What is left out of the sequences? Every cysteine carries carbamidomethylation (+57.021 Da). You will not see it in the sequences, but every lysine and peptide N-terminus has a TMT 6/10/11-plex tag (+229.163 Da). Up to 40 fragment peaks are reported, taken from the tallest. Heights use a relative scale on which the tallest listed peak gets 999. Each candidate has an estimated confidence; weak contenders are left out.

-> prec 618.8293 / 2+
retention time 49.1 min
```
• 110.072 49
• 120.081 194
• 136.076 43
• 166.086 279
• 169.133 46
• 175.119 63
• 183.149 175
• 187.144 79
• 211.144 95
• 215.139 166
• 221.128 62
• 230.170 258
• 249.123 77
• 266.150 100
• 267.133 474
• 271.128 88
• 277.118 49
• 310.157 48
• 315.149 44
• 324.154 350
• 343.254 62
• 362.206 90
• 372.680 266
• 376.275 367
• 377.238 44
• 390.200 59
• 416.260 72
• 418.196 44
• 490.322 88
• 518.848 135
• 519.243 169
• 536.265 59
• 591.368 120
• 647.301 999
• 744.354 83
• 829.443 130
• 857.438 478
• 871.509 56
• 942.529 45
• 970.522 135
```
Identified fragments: 166.086 -> y1 +F, 267.133 -> y2 +T, 390.200 -> b1 +C, 519.243 -> b2 +E, 647.301 -> b3 +Q, 744.354 -> b4 +P, 857.438 -> b5 +L, 970.522 -> b6 +L, 249.123 -> y2-H2O, 829.443 -> y7-H2O, 362.206 -> a1, 942.529 -> a6, 183.149 -> internal PL-CO, 187.144 -> internal LT-CO, 211.144 -> internal PL, 215.139 -> internal LT, 120.081 -> immonium F, 230.170 -> tag ion
Best hit: CEQPLLTF (almost certain, 99%)
PTMs: only the fixed ones | Elemental formula: C53[13C]4H90N11[15N]O16S | Calculated monoisotopic mass: 1235.6423 Da | Mass error: +1.4 ppm | Explained intensity: 64% | Bond coverage: 7 of 7 | Specificity: one end was not made by the enzyme | Stretches of unproven order: none

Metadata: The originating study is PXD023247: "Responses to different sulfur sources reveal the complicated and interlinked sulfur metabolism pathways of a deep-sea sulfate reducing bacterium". The biological source of the sample is Oceanidesulfovibrio marinus. Sample conditions: run type: fraction series; strain: CS1; material: cells. The proteins had been digested by trypsin. Note that the data were acquired on Q Exactive Plus with HCD fragmentation.